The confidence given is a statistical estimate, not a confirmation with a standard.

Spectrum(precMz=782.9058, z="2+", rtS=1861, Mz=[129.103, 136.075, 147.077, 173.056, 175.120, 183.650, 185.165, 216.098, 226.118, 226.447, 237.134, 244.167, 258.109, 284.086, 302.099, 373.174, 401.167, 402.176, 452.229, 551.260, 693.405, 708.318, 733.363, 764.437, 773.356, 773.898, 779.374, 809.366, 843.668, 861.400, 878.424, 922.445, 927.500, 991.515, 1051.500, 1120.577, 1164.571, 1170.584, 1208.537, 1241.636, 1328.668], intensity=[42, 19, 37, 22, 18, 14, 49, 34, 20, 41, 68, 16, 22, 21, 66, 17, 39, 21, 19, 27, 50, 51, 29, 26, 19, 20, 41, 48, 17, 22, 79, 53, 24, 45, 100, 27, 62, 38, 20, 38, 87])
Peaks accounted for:
175.120,y1
693.405,y7
764.437,y8
927.500,y9
1170.584,y11
1241.636,y12
1328.668,y13
733.363,y14²⁺
237.134,b2
452.229,b5
773.898,precursor-H2O²⁺
216.098,internal SAG
226.118,internal APG
402.176,internal SAGW
136.075,Imm-Y
Proposed sequence: VHSAGWYAPVPAPGR (0.99)
Mods: none
Elemental formula: C73H105N21O18
Precursor error: +1.5 ppm
Neutral mass: 1563.797 Da

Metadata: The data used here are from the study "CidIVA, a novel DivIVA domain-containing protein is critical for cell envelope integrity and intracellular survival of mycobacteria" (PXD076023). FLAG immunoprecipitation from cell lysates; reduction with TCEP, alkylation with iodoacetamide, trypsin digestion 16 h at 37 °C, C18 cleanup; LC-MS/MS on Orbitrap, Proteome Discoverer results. Sample conditions: organism: Mycobacterium smegmatis; material: cell lysate immunoprecipitate; treatment: anti-FLAG pull-down; time: 12 h growth. Protease used: trypsin. Run on orbitrap, fragmented with HCD.